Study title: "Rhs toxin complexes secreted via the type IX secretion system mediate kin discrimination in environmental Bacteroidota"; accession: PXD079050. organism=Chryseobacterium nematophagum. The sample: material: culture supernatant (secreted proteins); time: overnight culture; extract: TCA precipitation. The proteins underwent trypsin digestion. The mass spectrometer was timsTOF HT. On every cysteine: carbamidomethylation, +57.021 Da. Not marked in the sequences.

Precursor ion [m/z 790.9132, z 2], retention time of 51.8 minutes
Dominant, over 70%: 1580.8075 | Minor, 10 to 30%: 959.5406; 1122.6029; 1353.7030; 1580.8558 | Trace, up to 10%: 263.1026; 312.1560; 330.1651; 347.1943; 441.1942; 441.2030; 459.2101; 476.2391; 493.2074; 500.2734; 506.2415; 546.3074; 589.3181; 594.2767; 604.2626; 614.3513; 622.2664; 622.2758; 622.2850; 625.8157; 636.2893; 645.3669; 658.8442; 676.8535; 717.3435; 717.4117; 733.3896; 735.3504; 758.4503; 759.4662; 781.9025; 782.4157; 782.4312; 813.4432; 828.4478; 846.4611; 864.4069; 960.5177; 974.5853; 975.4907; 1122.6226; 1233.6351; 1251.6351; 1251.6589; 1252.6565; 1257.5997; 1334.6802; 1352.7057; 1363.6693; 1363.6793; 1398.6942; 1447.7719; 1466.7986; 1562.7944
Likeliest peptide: DLTEYLEKLEEAK
Probability: 99%
PTMs: none; Theoretical neutral mass: 1579.7981 Da; Share of listed intensity explained: 73%; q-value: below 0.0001; Source protein: Threonine--tRNA ligase (thrS, A0A3M7LC46); Protein positions: 225-237; Organism: Chryseobacterium nematophagum; Order not fixed by the main ion series: A12-K13
Ion assignments: [(312.1560, "b3-H2O+"), (330.1651, "b3+"), (347.1943, "y3+"), (441.1942, "b4-H2O+"), (459.2101, "b4+"), (476.2391, "y4+"), (500.2734, "int(EKLE)"), (589.3181, "y5+"), (594.2767, "a5+"), (604.2626, "b5-H2O+"), (622.2758, "b5+"), (676.8535, "y11++"), (717.3435, "b6-H2O+"), (717.4117, "y6+"), (733.3896, "y12++"), (735.3504, "b6+"), (781.9025, "precursor-H2O++"), (828.4478, "y7-H2O+"), (846.4611, "y7+"), (864.4069, "b7+"), (959.5406, "y8+"), (1122.6029, "y9+"), (1233.6351, "y10-H2O+"), (1251.6351, "y10+"), (1334.6802, "y11-H2O+"), (1352.7057, "y11+"), (1363.6693, "b11+"), (1447.7719, "y12-H2O+"), (1580.8075, "precursor+")]